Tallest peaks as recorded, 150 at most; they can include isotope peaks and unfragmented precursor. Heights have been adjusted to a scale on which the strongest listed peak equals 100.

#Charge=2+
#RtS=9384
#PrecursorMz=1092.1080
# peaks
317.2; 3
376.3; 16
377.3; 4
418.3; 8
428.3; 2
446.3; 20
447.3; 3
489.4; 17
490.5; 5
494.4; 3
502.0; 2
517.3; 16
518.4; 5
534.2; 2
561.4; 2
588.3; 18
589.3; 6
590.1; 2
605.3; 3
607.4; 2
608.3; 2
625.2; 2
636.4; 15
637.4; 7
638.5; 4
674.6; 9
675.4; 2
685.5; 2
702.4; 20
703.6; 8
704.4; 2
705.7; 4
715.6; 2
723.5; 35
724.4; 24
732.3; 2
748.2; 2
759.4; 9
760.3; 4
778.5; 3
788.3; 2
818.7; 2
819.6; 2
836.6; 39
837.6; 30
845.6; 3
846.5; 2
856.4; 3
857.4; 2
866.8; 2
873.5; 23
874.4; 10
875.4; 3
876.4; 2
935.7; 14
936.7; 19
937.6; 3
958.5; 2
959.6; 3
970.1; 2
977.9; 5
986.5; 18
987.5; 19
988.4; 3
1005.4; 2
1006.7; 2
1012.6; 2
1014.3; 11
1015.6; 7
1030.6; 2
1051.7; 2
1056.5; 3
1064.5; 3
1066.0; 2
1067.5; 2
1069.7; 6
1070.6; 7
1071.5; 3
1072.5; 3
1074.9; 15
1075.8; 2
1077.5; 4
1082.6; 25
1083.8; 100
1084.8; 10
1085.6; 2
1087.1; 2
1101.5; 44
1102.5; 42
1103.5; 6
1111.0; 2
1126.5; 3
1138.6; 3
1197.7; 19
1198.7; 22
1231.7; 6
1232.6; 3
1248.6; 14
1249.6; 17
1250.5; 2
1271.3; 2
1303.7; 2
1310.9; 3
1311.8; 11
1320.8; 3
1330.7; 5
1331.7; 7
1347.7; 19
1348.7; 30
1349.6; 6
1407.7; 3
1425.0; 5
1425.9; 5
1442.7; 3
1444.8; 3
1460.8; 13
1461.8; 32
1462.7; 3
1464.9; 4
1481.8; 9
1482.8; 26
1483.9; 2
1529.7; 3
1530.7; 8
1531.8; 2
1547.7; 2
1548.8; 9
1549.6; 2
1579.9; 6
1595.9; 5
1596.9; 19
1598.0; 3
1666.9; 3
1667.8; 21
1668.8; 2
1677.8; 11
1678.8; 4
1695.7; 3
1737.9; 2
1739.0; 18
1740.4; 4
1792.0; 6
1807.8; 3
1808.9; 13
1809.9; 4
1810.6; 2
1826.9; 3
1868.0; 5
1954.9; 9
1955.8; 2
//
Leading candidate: (tmt)-SEAANGNLDFVLSFLK(tmt), confident, 99%
Formula: C94[13C]8H161N21[15N]2O29
Backbone bonds with an ion: 15 of 15
Protein: Leucine-rich PPR motif-containing protein, mitochondrial (LRPPRC, P42704)
Taxon: Homo sapiens
Explained peaks: b1 at 317.2, y1 at 376.3, y1 iso1 at 377.3, a2 at 418.3, b2-H2O at 428.3, b2 at 446.3, b2 iso1 at 447.3, y2 at 489.4, y2 iso1 at 490.5, b3 at 517.3, b3 iso1 at 518.4, b4 at 588.3, b4 iso1 at 589.3, y3 at 636.4, y3 iso1 at 637.4, b5 at 702.4, b5 iso1 at 703.6, y4 at 723.5, b6 at 759.4, b6 iso1 at 760.3, y5 at 836.6, b7-NH3 at 856.4, b7-NH3 iso1 at 857.4, b7 at 873.5, b7 iso1 at 874.4, y6 at 935.7, b8 at 986.5, y7 at 1082.6, b9 at 1101.5, y8 at 1197.7, b10-NH3 at 1231.7, b10-NH3 iso1 at 1232.6, b10 at 1248.6, y9 at 1310.9, b11-NH3 at 1330.7, b11 at 1347.7, y10-NH3 at 1407.7, y10 at 1425.0, y10 iso1 at 1425.9, b12-H2O at 1442.7, b12 at 1460.8, y11-NH3 at 1464.9, y11 at 1481.8, b13-NH3 at 1530.7, b13-NH3 iso1 at 1531.8, y12 at 1595.9, b14-NH3 at 1677.8, b14-NH3 iso1 at 1678.8, y14 at 1737.9

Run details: The sample was sourced from Homo sapiens. Sample conditions: fraction: 2. Peptides were generated by digestion with trypsin. Setup: Orbitrap Fusion Lumos, CID. Expect fragment mass errors of up to 0.5 m/z.